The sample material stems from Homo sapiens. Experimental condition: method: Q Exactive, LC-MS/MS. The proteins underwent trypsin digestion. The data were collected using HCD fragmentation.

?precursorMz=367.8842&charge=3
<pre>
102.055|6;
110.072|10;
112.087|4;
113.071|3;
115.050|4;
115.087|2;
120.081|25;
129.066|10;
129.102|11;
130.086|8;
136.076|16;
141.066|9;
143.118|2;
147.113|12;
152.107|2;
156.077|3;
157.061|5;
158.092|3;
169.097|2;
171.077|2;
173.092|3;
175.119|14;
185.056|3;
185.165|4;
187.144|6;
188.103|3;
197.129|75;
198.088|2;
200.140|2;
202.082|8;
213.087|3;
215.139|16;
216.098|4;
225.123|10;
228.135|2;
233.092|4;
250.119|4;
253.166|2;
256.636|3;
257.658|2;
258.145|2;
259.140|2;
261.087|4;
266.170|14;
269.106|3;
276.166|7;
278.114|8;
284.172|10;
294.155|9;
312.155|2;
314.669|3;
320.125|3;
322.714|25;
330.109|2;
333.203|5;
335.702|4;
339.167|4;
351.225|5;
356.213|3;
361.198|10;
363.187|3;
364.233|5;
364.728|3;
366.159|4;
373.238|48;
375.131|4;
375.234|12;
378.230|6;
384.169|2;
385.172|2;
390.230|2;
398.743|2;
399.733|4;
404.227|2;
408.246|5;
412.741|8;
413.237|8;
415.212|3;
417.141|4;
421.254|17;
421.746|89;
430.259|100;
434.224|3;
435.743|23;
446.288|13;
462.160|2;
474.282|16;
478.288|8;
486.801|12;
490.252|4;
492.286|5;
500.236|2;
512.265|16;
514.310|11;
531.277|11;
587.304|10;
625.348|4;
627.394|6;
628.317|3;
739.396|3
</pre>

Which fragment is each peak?
175.12 is y1, 276.17 is y2, 375.23 is y3, 266.17 is y4^2+, 322.71 is y5^2+, 373.24 is y6^2+, 430.26 is y7^2+, 486.80 is y8^2+, 158.09 is y1-NH3, 259.14 is y2-NH3, 514.31 is y4-NH3, 257.66 is y4-NH3^2+, 627.39 is y5-NH3, 364.23 is y6-H2O^2+, 364.73 is y6-NH3^2+, 421.25 is y7-H2O^2+, 421.75 is y7-NH3^2+, 478.29 is y8-NH3^2+, 225.12 is b2-H2O, 339.17 is b3-H2O, 102.06 is a1, 215.14 is a2, 188.10 is NT-CO internal, 198.09 is NT-H2O internal, 200.14 is LN-CO internal, 216.10 is NT internal, 228.14 is LN internal, 112.09 is Imm-R-NH3

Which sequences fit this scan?
ELNTLRVTR (99%)

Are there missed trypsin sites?
Total missed: 1 (after R6).

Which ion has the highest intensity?
Ion y7^2+ is the peak at m/z 430.259: the last 7 residues (NTLRVTR), charge 2+.

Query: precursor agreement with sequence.
The mass error is +0.5 ppm, as the calculated m/z is 367.8840.